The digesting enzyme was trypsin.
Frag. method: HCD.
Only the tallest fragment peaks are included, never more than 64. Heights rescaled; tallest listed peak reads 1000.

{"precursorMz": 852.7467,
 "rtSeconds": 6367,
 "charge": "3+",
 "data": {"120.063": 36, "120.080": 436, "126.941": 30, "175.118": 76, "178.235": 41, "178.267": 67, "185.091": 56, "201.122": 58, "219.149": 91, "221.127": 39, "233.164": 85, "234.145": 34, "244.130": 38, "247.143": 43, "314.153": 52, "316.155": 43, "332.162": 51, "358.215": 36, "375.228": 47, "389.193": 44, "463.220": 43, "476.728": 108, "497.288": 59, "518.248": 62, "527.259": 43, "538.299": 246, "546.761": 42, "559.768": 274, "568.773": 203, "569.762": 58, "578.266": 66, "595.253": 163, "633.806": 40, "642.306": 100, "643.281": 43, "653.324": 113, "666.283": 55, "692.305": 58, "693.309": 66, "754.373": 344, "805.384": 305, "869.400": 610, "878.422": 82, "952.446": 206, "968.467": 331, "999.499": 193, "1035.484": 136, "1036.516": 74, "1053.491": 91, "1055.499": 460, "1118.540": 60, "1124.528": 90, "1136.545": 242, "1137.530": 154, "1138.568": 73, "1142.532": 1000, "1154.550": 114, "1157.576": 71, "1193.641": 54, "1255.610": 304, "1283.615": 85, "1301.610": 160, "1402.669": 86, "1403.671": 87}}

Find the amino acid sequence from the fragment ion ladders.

The precursor m/z of 852.7467 at charge 3+ translates to a neutral mass of 2555.218 Da.

y-ion ladder, read starting at the C-terminus, from H2O plus a proton (19.018):
y1 175.118: +156.100 = R
y3 375.228: +200.110 = a gap consistent with L/I + S, or T + V
y4 538.299: +163.071 = Y
y5 653.324: +115.025 = D
y6 754.373: +101.049 = T
y7 869.400: +115.027 = D
y8 968.467: +99.067 = V
y9 1055.499: +87.032 = S
y10 1142.532: +87.033 = S
y11 1255.610: +113.078 = L/I
y12 1402.669: +147.059 = F
The gap from the last y ion to the whole peptide (MH+) is 1153.56, which corresponds to a gap that this step does not resolve

b series read N-terminus first; origin at a proton (1.007):
b? 595.253: +594.246 = a gap that this step does not resolve
b? 692.305: +97.052 = P
b? 805.384: +113.079 = L/I
b? 952.446: +147.062 = F
b? 1053.491: +101.045 = T
b? 1154.550: +101.059 = T
b? 1301.610: +147.060 = F

So far the sequence reads <594.246>PLFTTFLSSVDTDY<200.110>R, with masses in place of the unread parts. Leu and Ile weigh the same, so both are written L.

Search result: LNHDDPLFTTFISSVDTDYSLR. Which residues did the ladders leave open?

- LNHDD: calculated 594.240, observed 594.246
- SL: calculated 200.116, observed 200.110
Its calculated mass is 2555.218 Da, and the precursor gives 2555.218.

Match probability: 99%
Fragment annotation: imm. F 120.080 | y1 175.118 | internal-IS 201.122 | y3-NH3 358.215 | y3 375.228 | b8(2+) 476.728 | b9-H2O(2+) 518.248 | b9(2+) 527.259 | y4 538.299 | b10-H2O(2+) 568.773 | b5 595.253 | b11-H2O(2+) 642.306 | y5 653.324 | b6 692.305 | y6 754.373 | b7 805.384 | y7 869.400 | b8 952.446 | y8 968.467 | b9-H2O 1035.484 | b9 1053.491 | y9 1055.499 | y10-H2O 1124.528 | b10-H2O 1136.545 | b10-NH3 1137.530 | y10 1142.532 | b10 1154.550 | y11 1255.610 | b11-H2O 1283.615 | b11 1301.610 | y12 1402.669 | y12 13C 1403.671